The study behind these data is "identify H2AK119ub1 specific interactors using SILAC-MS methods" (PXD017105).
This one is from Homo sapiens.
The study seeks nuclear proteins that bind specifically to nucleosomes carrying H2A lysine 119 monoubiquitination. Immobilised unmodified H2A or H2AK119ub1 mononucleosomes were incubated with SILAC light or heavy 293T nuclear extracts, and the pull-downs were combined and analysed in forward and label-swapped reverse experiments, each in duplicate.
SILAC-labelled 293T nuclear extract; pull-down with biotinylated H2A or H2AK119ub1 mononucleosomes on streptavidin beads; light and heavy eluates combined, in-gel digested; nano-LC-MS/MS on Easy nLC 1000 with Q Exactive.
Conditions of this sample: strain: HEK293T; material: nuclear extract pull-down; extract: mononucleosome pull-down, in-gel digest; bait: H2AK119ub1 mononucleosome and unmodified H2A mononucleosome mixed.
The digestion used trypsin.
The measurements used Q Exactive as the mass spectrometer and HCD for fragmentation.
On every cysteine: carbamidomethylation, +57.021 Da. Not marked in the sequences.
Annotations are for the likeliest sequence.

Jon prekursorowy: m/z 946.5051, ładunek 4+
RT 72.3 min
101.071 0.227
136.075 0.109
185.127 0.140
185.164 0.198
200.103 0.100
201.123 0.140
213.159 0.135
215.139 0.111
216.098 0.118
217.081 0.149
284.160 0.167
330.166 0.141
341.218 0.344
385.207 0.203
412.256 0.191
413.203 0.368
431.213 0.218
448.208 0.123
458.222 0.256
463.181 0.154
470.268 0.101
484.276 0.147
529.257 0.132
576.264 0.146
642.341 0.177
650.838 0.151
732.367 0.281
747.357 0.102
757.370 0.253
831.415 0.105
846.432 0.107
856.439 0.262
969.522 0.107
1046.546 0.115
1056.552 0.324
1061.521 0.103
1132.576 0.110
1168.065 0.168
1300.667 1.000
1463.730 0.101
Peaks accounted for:
- 341.218: b3
- 1056.552: y10
- 856.439: y8
- 458.222: y4
- 757.370: y7
- 101.071: imm. Q
- 185.164: a2
- 412.256: b4
- 642.341: y6
- 185.127: y1
- 213.159: b2
- 529.257: y5
- 216.098: AGS internal
- 969.522: y9
Candidate peptides:
#1 LVQAPLDADGDNVLQEK(+8.01)EQITISQLSLVDLAGSER(+10.01) | 90%
Modifications: a heavy SILAC label on K17 and a heavy SILAC label on R35 | Formula: C149[13C]12H270N38[15N]6O59 | Error: +5.5 ppm | Matched intensity: 38% | Backbone bonds with an ion: 11 of 34 | Protein's organism: Homo sapiens